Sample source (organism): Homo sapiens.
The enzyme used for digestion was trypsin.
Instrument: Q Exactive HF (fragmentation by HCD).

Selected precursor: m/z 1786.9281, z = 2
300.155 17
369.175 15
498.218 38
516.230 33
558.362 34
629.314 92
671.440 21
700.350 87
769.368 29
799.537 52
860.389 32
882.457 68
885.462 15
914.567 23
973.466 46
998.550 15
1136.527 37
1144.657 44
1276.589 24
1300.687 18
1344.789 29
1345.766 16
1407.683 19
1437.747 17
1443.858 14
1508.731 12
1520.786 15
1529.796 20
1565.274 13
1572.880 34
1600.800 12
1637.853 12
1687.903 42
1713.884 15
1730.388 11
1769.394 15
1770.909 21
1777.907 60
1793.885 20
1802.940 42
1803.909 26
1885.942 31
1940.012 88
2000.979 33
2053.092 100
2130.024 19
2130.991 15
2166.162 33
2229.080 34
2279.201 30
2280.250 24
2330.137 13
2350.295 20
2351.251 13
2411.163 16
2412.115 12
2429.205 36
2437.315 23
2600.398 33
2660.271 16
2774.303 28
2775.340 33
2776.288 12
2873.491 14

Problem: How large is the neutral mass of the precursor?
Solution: The value is 3571.842 Da, the product of (m/z − 1.00728) and 2.

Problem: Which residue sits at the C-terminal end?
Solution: Lysine [K].

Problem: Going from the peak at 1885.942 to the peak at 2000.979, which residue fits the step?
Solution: The residue matching the gap of 115.037 is aspartate (D), residue mass 115.027.

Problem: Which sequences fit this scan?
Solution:
#1 (+42.01)-ASVSELAC(+57.02)IYSALILHDDEVTVTEDKINALIK (0.99)

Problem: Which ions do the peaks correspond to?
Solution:
ion	m/z
b3	300.155
b4-H2O	369.175
b5-H2O	498.218
b5	516.230
y5	558.362
b6	629.314
y6	671.440
b7	700.350
y7	799.537
b8	860.389
y8	914.567
b9	973.466
b10	1136.527
y10	1144.657
b12-H2O	1276.589
y23 2+	1300.687
y12	1344.789
b13	1407.683
y13	1443.858
b14	1520.786
b28 2+	1565.274
y14	1572.880
b29 2+	1600.800
y15	1687.903
b31 2+	1713.884
y31 2+	1730.388
b16	1770.909
p-H2O 2+	1777.907
y16	1802.940
b17	1885.942
y17	1940.012
b18	2000.979
y18	2053.092
b19	2130.024
y19	2166.162
b20	2229.080
b21	2330.137
y21	2350.295
b22-H2O	2411.163
b22	2429.205
y22	2437.315
y23	2600.398
b25	2774.303
y25	2873.491

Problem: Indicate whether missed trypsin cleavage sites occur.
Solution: Yes, 1; the enzyme did not cut after K26.

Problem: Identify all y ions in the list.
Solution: y5, y6, y7, y8, y10, y12, y13, y14, y15, y16, y17, y18, y19, y21, y22, y23, y25 and y31.

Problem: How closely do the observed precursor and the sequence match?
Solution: The calculated m/z is 1786.9238, so the error is +2.4 ppm.